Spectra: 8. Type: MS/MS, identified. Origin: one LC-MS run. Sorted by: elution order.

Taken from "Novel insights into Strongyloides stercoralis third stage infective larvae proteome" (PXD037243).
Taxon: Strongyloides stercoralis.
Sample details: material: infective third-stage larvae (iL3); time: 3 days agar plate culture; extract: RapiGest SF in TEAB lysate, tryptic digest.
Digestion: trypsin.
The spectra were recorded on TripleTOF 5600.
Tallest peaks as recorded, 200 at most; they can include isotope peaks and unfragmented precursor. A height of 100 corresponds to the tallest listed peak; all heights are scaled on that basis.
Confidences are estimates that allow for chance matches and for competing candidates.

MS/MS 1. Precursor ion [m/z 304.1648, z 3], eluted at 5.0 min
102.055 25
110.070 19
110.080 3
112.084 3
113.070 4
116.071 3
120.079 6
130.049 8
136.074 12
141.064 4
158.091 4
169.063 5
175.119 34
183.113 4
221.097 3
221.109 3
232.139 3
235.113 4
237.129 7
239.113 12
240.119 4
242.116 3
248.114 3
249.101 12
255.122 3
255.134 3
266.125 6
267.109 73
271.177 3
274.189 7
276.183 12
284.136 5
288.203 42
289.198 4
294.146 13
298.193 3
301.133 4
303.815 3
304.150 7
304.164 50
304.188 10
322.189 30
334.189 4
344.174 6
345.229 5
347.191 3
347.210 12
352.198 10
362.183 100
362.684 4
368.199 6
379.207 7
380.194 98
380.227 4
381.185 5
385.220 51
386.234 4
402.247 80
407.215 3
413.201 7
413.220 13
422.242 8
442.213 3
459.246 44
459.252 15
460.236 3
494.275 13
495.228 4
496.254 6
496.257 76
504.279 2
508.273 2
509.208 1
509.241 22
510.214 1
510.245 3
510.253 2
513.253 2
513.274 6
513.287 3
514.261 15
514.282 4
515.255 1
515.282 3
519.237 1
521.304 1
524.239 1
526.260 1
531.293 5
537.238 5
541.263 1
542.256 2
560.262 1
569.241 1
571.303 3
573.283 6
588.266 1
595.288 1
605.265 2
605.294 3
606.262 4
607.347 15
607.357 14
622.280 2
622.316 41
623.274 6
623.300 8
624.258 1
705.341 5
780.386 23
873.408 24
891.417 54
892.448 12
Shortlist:
1) HELENLR, very likely
Mass error: +6.3 ppm
Explained peaks:
- y1, 175.119
- y2, 288.203
- y3, 402.247
- y4, 531.293
- b2, 267.109
- b3, 380.194
- b4, 509.241
- b4^2+, 255.122
- b5, 623.274
- y1-NH3, 158.091
- y2-NH3, 271.177
- y3-NH3, 385.220
- y4-H2O, 513.274
- y4-NH3, 514.261
- b2-H2O, 249.101
- b3-H2O, 362.183
- b5-H2O, 605.265
- a2, 239.113
- a3, 352.198
- a5, 595.288
- p^3+, 304.164
- imm(E), 102.055
- imm(H), 110.070
- b4 13C, 510.245
- y4-H2O 13C, 514.282

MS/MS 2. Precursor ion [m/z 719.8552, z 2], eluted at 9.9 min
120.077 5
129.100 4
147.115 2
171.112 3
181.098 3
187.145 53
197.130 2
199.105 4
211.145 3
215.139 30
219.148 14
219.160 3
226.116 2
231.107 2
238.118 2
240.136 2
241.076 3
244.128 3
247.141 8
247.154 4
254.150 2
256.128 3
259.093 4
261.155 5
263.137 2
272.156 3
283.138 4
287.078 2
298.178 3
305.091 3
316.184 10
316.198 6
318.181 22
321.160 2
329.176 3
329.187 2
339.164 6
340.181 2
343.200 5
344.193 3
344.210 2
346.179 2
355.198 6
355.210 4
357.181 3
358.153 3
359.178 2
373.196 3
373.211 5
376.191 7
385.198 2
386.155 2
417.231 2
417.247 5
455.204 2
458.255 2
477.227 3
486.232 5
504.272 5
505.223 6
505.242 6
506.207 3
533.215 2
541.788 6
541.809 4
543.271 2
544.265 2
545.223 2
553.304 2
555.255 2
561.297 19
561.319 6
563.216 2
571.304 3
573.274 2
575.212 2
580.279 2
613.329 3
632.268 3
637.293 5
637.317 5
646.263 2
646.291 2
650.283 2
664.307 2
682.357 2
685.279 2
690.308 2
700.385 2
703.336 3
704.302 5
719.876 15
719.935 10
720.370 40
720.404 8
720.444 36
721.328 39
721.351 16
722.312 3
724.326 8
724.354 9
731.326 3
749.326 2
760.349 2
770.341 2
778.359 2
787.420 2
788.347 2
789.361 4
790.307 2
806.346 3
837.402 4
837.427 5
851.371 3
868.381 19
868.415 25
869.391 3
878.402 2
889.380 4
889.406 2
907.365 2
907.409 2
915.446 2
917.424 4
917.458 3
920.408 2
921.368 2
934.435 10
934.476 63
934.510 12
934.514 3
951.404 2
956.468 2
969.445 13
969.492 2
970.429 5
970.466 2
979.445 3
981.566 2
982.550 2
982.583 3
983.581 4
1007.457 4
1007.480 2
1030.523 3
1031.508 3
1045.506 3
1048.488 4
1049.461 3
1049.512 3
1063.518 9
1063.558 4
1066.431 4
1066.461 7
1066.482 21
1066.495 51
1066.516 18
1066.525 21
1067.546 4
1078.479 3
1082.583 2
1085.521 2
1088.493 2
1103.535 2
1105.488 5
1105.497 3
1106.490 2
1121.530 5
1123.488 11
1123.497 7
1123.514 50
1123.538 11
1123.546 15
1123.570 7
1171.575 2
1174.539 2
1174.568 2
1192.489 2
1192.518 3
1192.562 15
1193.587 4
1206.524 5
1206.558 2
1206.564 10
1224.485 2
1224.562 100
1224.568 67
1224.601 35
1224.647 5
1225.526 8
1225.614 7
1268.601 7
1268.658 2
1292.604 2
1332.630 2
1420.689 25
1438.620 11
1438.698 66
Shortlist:
1) TITGPTFC[Carbamidomethyl]GSVGNK, near certain
Mass error: +2.5 ppm
Explained peaks:
- y1, 147.115
- y2, 261.155
- y3, 318.181
- y4, 417.247
- y5, 504.272
- y6, 561.297
- y8, 868.415
- y9, 969.445
- y10, 1066.495
- y11, 1123.514
- y12, 1224.568
- b2, 215.139
- b3, 316.184
- b4, 373.211
- b6, 571.304
- b8, 878.402
- b11, 1121.530
- b13, 1292.604
- y1-H2O, 129.100
- y2-NH3, 244.128
- y6-NH3, 544.265
- y7-NH3, 704.302
- y8-NH3, 851.371
- y10-H2O, 1048.488
- y10-NH3, 1049.461
- y11-H2O, 1105.497
- y12-H2O, 1206.564
- b2-H2O, 197.130
- b3-H2O, 298.178
- b4-H2O, 355.198
- b6-H2O, 553.304
- b9-H2O, 917.424
- b11-H2O, 1103.535
- a2, 187.145
- p, 1438.698
- int. TGP-H2O, 238.118
- int. TGP, 256.128
- int. C[Carbamidomethyl]GS-H2O, 287.078
- int. C[Carbamidomethyl]GS, 305.091
- int. PTF, 346.179
- int. PTFC[Carbamidomethyl], 506.207

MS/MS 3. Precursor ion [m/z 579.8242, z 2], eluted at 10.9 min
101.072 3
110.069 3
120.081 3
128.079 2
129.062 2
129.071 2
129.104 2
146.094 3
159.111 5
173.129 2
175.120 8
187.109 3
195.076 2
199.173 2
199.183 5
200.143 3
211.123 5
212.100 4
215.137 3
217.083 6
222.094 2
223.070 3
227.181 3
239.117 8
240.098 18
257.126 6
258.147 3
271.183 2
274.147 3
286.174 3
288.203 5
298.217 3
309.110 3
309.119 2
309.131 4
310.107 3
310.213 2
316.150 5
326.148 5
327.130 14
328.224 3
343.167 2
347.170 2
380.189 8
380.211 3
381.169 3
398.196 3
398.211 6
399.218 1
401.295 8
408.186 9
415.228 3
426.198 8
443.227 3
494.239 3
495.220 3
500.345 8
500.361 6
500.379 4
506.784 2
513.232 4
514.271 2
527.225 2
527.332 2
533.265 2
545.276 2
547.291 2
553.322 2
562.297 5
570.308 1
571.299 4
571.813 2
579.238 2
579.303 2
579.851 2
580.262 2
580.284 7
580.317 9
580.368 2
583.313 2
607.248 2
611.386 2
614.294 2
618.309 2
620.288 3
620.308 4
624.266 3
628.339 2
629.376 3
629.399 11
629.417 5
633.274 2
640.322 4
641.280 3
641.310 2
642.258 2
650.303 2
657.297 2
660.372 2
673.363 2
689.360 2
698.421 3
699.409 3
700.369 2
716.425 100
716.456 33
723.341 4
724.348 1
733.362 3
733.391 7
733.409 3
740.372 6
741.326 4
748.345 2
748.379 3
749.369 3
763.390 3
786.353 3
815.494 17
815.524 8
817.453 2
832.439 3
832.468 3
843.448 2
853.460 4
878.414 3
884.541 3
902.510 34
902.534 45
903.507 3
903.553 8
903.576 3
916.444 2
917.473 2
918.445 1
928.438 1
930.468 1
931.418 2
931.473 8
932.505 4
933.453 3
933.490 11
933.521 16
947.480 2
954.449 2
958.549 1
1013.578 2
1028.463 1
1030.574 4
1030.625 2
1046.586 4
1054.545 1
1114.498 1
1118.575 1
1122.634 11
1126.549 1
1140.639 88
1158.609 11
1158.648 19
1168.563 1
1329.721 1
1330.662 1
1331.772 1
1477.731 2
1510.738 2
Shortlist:
1) QQSVSEVLLR, very likely
Mass error: -5.7 ppm
Explained peaks:
- y1, 175.120
- y2, 288.203
- y3, 401.295
- y4, 500.361
- y5, 629.399
- y6, 716.425
- y7, 815.494
- y8, 902.534
- y9, 1030.574
- b2, 257.126
- b4, 443.227
- y5-H2O, 611.386
- y6-H2O, 698.421
- y6-NH3, 699.409
- y8-H2O, 884.541
- y9-NH3, 1013.578
- b2-H2O, 239.117
- b2-NH3, 240.098
- b3-H2O, 326.148
- b3-NH3, 327.130
- b4-NH3, 426.198
- b5-NH3, 513.232
- b6-H2O, 641.280
- b7-H2O, 740.372
- b8-H2O, 853.460
- a1, 101.072
- p, 1158.648
- int. VSE, 316.150

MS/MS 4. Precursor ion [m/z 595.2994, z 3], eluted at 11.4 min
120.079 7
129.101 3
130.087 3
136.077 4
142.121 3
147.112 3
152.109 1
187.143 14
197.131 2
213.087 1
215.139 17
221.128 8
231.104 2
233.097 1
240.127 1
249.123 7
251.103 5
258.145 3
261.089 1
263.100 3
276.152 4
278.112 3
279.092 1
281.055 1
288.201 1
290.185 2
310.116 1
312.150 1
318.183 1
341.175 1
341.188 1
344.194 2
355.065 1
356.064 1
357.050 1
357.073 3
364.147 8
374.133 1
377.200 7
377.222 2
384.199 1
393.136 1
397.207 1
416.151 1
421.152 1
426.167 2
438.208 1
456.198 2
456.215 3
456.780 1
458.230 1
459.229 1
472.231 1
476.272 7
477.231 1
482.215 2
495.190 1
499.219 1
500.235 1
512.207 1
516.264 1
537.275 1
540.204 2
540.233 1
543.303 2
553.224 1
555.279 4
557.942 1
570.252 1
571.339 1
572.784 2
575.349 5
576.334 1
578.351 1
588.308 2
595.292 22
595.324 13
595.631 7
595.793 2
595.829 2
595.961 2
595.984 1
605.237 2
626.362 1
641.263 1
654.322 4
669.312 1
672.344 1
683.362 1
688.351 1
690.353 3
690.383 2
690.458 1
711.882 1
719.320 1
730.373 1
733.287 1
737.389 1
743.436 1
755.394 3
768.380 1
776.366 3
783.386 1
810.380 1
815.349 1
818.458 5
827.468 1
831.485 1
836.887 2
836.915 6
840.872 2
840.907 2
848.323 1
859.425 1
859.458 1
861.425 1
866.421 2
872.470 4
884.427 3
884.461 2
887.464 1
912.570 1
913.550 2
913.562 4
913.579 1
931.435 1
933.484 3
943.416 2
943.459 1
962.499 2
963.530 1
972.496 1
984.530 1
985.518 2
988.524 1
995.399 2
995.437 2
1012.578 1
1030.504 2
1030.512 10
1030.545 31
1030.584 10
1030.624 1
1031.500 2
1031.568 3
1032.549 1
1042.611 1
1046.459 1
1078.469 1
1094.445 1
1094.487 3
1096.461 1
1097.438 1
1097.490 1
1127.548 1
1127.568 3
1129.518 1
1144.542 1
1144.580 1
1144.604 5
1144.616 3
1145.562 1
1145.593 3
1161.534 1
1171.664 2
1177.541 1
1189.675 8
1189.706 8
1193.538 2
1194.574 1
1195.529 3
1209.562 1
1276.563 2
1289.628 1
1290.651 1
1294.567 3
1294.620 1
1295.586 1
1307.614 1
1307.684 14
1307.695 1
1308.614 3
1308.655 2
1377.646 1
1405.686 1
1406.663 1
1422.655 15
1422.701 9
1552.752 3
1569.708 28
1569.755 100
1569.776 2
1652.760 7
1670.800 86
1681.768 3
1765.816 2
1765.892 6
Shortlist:
1) ITFDYNPDKDVVTEK, near certain
Mass error: +4.9 ppm
Explained peaks:
- y1, 147.112
- y2, 276.152
- y3, 377.200
- y4, 476.272
- y5, 575.349
- y6, 690.353
- y7, 818.458
- y8, 933.484
- y9, 1030.545
- y10, 1144.580
- y10^2+, 572.784
- y11^2+, 654.322
- y12, 1422.655
- y13, 1569.755
- y14, 1670.800
- b2, 215.139
- b4, 477.231
- b10, 1209.562
- b11, 1308.614
- y1-H2O, 129.101
- y1-NH3, 130.087
- y2-H2O, 258.145
- y6-H2O, 672.344
- y10-NH3, 1127.568
- y11-H2O, 1289.628
- y13-H2O^2+, 776.366
- y14-H2O, 1652.760
- b2-H2O, 197.131
- b3-H2O, 344.194
- b14-H2O^2+, 810.380
- a2, 187.143
- p^3+, 595.292
- int. PD, 213.087
- int. TF-CO, 221.128
- int. TF, 249.123
- int. FD, 263.100
- int. YN, 278.112
- int. TFD, 364.147
- int. DYN, 393.136
- int. FDY, 426.167
- int. FDYN, 540.204
- int. PDKDV, 555.279
- imm(F), 120.079
- imm(Y), 136.077
- p^3+ 13C, 595.631
- p^3+ 13C2, 595.961

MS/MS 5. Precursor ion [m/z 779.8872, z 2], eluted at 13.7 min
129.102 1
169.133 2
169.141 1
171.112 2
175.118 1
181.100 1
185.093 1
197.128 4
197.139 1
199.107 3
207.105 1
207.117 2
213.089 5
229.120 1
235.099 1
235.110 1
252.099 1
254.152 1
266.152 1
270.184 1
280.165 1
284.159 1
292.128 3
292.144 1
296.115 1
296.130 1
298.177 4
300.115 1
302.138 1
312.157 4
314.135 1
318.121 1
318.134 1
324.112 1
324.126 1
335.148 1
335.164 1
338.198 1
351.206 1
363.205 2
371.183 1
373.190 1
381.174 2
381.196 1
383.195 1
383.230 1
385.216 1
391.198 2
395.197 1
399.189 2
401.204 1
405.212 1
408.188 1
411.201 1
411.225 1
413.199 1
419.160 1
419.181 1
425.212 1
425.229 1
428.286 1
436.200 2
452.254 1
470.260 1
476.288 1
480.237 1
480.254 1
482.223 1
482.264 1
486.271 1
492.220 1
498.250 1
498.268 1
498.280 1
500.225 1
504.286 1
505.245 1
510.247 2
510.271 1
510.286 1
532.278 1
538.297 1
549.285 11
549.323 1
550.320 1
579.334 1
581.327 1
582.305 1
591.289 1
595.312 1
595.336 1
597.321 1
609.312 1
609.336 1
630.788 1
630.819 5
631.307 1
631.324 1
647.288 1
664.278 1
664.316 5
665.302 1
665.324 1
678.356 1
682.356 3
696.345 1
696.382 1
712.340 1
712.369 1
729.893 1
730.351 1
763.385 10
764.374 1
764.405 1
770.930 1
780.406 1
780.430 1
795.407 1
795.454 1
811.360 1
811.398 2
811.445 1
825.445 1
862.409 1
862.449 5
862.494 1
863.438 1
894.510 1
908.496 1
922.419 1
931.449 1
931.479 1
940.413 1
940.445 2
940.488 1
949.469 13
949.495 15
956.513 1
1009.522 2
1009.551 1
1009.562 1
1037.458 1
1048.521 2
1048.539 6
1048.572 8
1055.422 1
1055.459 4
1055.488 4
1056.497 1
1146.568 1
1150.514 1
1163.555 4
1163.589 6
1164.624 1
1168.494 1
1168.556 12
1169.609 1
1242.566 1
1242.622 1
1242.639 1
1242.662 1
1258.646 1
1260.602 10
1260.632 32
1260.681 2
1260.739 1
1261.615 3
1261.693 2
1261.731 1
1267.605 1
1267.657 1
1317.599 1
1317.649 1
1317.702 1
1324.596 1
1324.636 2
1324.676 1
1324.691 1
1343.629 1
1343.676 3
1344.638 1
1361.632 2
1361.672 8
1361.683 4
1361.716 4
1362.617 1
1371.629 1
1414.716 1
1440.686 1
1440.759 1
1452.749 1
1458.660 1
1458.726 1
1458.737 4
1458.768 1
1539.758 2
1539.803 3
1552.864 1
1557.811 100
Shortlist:
1) SFGVLDEESGLSYR, very likely
Mass error: +18.4 ppm
Explained peaks:
- y1, 175.118
- y3, 425.212
- y4, 538.297
- y5, 595.312
- y6, 682.356
- y7, 811.398
- y8, 940.445
- y9, 1055.459
- y10, 1168.556
- y11, 1267.605
- y12, 1324.636
- b2, 235.110
- b3, 292.128
- b4, 391.198
- b5, 504.286
- y3-NH3, 408.188
- y8-H2O, 922.419
- y9-H2O, 1037.458
- b4-H2O, 373.190
- b5-H2O, 486.271
- b7-H2O, 730.351
- a2, 207.117
- a4, 363.205
- a5, 476.288

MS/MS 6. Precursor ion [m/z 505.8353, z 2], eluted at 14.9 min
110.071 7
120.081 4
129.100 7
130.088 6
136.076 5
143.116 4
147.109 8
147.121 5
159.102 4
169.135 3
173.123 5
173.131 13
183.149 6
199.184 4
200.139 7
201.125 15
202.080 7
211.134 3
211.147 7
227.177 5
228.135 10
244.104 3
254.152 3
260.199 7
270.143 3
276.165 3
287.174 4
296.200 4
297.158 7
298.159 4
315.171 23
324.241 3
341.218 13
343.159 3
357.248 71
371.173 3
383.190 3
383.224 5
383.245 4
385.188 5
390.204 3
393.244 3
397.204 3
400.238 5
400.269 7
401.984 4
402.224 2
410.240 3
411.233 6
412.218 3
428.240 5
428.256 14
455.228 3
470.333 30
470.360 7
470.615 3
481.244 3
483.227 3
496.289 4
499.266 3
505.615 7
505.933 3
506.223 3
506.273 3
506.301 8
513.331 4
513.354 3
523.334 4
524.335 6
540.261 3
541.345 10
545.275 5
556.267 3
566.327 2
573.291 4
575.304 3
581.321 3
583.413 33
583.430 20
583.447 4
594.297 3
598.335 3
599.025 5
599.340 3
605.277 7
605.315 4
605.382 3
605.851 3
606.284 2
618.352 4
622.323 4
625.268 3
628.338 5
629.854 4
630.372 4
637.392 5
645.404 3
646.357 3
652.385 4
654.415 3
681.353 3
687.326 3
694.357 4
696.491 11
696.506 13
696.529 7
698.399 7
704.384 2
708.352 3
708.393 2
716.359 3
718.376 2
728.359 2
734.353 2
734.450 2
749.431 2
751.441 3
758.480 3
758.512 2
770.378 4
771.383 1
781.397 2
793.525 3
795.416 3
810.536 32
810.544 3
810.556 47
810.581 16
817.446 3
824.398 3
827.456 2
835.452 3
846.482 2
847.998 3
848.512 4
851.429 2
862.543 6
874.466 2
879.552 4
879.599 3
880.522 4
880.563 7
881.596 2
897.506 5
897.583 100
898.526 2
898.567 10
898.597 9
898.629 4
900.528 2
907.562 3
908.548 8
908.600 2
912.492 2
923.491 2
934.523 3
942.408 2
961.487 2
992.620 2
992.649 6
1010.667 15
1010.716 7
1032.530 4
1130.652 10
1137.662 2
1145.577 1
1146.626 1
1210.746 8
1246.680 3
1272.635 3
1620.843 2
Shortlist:
1) ISNLLLPIK, near certain
Mass error: +2.5 ppm
Explained peaks:
- y2, 260.199
- y3, 357.248
- y4, 470.333
- y5, 583.413
- y6, 696.506
- y7, 810.536
- y8, 897.583
- b2, 201.125
- b3, 315.171
- b4, 428.256
- b5, 541.345
- b6, 654.415
- y1-NH3, 130.088
- y7-NH3, 793.525
- y8-H2O, 879.552
- y8-NH3, 880.563
- b3-H2O, 297.158
- b4-H2O, 410.240
- b4-NH3, 411.233
- b5-H2O, 523.334
- b6-NH3, 637.392
- b7-NH3, 734.450
- a2, 173.131
- a3, 287.174
- p, 1010.667
- int. LP-CO, 183.149
- int. NL-CO, 200.139
- int. LP, 211.147
- int. LL, 227.177
- int. NL, 228.135
- int. NLL, 341.218
- b3-H2O 13C, 298.159

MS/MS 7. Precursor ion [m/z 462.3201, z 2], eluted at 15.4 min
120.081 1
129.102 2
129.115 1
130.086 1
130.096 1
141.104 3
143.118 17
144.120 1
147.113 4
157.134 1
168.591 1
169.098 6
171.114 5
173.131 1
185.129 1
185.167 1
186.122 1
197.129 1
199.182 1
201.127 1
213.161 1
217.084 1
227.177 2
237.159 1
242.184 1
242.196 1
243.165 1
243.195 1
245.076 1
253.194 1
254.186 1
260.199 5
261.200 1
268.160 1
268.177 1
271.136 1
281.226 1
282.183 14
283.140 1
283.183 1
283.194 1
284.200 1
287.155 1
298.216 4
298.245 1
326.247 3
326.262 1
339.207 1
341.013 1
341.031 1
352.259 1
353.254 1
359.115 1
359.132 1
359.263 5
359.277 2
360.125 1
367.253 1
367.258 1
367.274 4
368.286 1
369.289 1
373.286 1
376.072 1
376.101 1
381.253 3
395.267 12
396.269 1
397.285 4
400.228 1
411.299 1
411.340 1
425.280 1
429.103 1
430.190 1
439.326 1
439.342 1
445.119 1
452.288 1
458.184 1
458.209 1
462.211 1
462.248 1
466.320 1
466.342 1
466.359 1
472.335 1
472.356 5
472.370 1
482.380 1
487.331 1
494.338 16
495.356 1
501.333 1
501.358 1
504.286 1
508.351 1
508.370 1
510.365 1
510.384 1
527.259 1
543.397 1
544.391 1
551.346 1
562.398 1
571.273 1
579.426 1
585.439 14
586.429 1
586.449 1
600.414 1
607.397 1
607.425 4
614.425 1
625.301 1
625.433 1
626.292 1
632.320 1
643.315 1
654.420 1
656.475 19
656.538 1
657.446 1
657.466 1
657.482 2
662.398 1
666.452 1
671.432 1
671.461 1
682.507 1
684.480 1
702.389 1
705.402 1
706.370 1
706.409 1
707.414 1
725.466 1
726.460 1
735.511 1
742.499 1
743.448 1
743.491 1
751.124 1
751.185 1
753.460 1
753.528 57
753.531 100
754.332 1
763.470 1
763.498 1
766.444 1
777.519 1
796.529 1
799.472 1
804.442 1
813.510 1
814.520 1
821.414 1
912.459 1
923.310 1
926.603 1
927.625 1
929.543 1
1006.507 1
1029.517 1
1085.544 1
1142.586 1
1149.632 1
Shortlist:
1) GIPALIVIK, near certain
Mass error: +4.4 ppm
Explained peaks:
- y1, 147.113
- y2, 260.199
- y3, 359.263
- y4, 472.356
- y5, 585.439
- y6, 656.475
- y7, 753.528
- b2, 171.114
- b4, 339.207
- b5, 452.288
- b8, 777.519
- y1-H2O, 129.102
- y1-NH3, 130.086
- a2, 143.118
- int. PA-CO, 141.104
- int. AL-CO, 157.134
- int. PA, 169.098
- int. AL, 185.129
- int. IV-CO, 185.167
- int. LI-CO, 199.182
- int. IV, 213.161
- int. LI, 227.177
- int. IPA, 282.183
- int. ALI, 298.216
- int. LIV, 326.247
- int. IPAL, 395.267
- int. ALIV, 397.285
- int. PALIV, 494.338
- int. PALIVI, 607.425
- a2 13C, 144.120
- y2 13C, 261.200
- int. IPA 13C, 283.183
- int. IPAL 13C, 396.269

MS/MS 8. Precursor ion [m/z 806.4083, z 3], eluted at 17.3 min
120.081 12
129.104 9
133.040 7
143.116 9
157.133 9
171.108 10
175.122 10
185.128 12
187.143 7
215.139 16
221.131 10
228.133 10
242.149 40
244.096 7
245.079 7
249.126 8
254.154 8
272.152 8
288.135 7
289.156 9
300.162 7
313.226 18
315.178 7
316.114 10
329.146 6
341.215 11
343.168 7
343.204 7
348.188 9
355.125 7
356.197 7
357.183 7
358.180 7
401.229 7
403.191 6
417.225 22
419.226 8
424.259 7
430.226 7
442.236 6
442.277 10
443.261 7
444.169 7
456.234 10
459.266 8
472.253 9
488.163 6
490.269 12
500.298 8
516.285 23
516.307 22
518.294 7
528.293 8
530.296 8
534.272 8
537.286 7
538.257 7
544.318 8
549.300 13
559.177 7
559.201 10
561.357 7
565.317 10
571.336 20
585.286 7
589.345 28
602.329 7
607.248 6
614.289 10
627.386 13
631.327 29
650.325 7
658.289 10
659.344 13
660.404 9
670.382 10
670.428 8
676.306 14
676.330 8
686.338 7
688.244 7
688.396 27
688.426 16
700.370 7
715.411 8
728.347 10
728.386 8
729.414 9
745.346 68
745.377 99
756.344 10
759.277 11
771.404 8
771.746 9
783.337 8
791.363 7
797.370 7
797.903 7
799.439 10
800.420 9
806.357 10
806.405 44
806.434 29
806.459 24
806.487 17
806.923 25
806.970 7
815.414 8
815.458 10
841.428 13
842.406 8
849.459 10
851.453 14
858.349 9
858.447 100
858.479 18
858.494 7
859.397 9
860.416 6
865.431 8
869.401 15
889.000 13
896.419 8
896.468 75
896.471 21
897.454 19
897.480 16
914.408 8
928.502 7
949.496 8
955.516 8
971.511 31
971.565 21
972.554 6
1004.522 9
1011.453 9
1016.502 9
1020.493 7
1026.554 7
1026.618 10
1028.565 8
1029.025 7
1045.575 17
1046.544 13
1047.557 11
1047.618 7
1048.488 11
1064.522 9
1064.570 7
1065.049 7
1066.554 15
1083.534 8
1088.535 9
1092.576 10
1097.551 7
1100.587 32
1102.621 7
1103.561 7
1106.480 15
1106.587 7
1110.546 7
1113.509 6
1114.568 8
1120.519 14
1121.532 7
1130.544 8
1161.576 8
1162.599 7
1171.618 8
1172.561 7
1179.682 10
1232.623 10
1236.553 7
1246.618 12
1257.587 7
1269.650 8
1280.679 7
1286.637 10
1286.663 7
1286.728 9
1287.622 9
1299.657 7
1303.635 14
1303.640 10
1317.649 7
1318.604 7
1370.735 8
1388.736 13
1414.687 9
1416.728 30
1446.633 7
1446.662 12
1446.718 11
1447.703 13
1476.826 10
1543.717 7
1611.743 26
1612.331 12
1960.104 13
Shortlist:
1) GLAVTFVADEQDAEILNDVQNR, near certain
Mass error: +6.6 ppm
Explained peaks:
- y1, 175.122
- y3, 417.225
- y4, 516.285
- y5, 631.327
- y6, 745.346
- y7, 858.447
- y8, 971.511
- y9, 1100.587
- y10, 1171.618
- y11, 1286.637
- y12, 1414.687
- y13, 1543.717
- y19^2+, 1088.535
- b3, 242.149
- b4, 341.215
- b6, 589.345
- b7, 688.396
- b12, 1246.618
- b13, 1317.649
- b14, 1446.662
- y5-NH3, 614.289
- y6-NH3, 728.347
- y7-NH3, 841.428
- y9-NH3, 1083.534
- b5-H2O, 424.259
- b6-H2O, 571.336
- b7-H2O, 670.382
- a2, 143.116
- a4, 313.226
- p^3+, 806.405
- int. ADE, 316.114
- int. NDV, 329.146
- int. DEQD, 488.163
- imm(F), 120.081